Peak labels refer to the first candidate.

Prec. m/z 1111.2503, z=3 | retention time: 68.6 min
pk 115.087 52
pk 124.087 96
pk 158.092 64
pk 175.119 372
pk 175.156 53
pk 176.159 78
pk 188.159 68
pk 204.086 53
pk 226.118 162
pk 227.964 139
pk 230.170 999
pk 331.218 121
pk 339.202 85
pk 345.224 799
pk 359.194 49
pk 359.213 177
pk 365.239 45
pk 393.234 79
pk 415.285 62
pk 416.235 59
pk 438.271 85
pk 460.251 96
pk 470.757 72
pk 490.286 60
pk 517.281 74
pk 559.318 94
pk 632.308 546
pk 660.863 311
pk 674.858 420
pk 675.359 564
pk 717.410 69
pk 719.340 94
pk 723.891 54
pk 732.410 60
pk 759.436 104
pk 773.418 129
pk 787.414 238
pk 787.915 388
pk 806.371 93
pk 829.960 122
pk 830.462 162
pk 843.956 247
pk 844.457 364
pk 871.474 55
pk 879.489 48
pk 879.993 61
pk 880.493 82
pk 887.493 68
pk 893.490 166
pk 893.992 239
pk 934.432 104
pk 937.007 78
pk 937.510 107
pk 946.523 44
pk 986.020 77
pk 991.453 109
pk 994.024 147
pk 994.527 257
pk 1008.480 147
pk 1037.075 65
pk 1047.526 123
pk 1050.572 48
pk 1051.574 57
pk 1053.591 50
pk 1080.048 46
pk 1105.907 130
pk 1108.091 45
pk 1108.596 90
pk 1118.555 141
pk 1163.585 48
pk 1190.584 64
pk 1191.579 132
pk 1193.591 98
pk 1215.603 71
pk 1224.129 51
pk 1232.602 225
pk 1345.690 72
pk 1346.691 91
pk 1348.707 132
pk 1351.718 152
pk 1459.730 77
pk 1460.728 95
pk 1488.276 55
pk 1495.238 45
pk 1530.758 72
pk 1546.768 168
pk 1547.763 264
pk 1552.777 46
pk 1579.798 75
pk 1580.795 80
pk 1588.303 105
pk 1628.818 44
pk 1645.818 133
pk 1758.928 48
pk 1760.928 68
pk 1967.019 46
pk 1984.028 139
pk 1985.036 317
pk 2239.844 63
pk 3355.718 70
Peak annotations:
y1+ 175.119
y3+ 345.224
y4+ 460.251
y5+ 559.318
y7+ 759.436
y8+ 887.493
y9+ 1047.526
y10+ 1118.555
y11+ 1232.602
y12+ 1345.690
y13+ 1459.730
y14+ 1546.768
y15+ 1645.818
y16+ 1758.928
y18+ 1984.028
b1+ 359.213
b2+ 416.235
b3+ 517.281
b4+ 632.308
b5+ 719.340
b6+ 806.371
b7+ 934.432
b8+ 991.453
b9+ 1348.707
b9++ 674.858
b11++ 787.414
b12++ 843.956
b13++ 893.490
b14++ 937.007
b15++ 994.024
b16++ 1050.572
y1-NH3+ 158.092
y15-NH3+ 1628.818
a1+ 331.218
PQ internal 226.118
PQL internal 339.202
GK(+229.16) internal 415.285
PQLV internal 438.271
tag ion 230.170
b9++ 13C 675.359
b11++ 13C 787.915
b12++ 13C 844.457
b13++ 13C 893.992
b14++ 13C 937.510
b15++ 13C 994.527
y12+ 13C 1346.691
y13+ 13C 1460.728
y14+ 13C 1547.763
y18+ 13C 1985.036
Likeliest peptide: (+229.16)-EGTDSSQGK(+229.16)PQLVSNINAC(+57.02)QSIVDAVR - 99%
Monoisotopic mass: 3330.7244 Da; Precursor error: +1.4 ppm; Share of listed intensity explained: 70%; Bond coverage: 23 of 26; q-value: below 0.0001; Order not shown by the fragments: P10-Q11, S21-I22, A25-V26

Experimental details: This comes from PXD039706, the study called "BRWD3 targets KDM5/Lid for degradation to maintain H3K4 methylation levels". Sampled organism(s): Drosophila melanogaster. The sample: material: embryos; time: 18-24 h after egg laying; extract: anti-HA immunoprecipitation; mixed conditions: BRWD3-HA IP and Oregon-R control IP, 3 replicates each. Proteins were cut into peptides with trypsin. Recorded with HCD fragmentation (instrument: Orbitrap Fusion).